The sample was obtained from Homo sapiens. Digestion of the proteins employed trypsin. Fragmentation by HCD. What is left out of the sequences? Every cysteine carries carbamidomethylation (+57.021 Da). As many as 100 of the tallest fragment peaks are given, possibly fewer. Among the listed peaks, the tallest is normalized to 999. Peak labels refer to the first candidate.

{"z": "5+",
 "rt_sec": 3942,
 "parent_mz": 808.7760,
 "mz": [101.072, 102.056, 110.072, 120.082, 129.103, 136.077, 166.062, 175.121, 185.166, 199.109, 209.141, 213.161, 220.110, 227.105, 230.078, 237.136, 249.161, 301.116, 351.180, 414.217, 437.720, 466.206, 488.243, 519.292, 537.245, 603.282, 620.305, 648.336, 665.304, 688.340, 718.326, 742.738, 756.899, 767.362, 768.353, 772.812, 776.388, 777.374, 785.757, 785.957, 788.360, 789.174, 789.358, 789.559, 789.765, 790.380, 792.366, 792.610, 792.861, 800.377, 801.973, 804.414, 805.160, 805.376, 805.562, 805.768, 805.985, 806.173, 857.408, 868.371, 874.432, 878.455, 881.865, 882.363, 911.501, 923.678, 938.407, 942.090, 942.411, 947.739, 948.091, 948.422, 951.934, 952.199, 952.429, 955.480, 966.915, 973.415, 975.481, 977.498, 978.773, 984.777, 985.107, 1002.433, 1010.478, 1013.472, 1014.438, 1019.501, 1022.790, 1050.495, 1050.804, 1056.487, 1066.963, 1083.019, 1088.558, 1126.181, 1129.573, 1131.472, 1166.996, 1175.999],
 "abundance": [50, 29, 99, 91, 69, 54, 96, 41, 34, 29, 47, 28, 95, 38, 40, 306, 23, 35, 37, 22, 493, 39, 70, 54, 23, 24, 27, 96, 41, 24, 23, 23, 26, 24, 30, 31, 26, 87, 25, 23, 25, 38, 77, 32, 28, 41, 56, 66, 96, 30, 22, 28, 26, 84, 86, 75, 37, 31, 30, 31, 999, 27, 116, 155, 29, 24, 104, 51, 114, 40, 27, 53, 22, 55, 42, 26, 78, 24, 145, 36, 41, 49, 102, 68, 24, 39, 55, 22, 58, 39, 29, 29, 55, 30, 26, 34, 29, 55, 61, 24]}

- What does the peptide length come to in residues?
  It contains 35 residues.

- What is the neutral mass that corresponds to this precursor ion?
  Computed: 4038.844 Da. Method: (m/z − 1.00728) × 5.

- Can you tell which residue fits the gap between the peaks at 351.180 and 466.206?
  A difference of 115.026 is observed; it matches aspartate (D), residue mass 115.027.

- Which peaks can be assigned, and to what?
  101.072 is imm(Q) | 102.056 is imm(E) | 110.072 is imm(H) | 120.082 is imm(F) | 136.077 is imm(Y) | 175.121 is y1 | 199.109 is internal TP | 209.141 is a2 | 227.105 is internal PE | 230.078 is internal ND | 237.136 is b2 | 301.116 is internal NDA | 351.180 is b3 | 437.720 is y7++ | 466.206 is b4 | 488.243 is y8++ | 519.292 is y4 | 537.245 is b5 | 648.336 is y5 | 665.304 is b6 | 772.812 is b13++ | 777.374 is y6 | 790.380 is y13++ | 805.376 is precursor-NH3^5 | 857.408 is y7-NH3 | 874.432 is y7 | 881.865 is b15++ | 882.363 is b15++ isotope | 938.407 is b16++ | 942.090 is b25+++ | 966.915 is b17++ | 975.481 is y8 | 984.777 is b26+++ | 985.107 is b26+++ isotope | 1002.433 is b18++ | 1010.478 is y17-NH3++ | 1014.438 is b9 | 1066.963 is b19++ | 1083.019 is y19++ | 1088.558 is y9 | 1131.472 is b20++ | 1166.996 is b21++

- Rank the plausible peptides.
  VHNDAQSFDYDHDAFLGAEEAKTFDQLTPEESKER
Chance of being right: 99%

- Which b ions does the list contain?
  b2, b3, b4, b5, b6, b9, b13, b15, b16, b17, b18, b19, b20, b21, b25 and b26.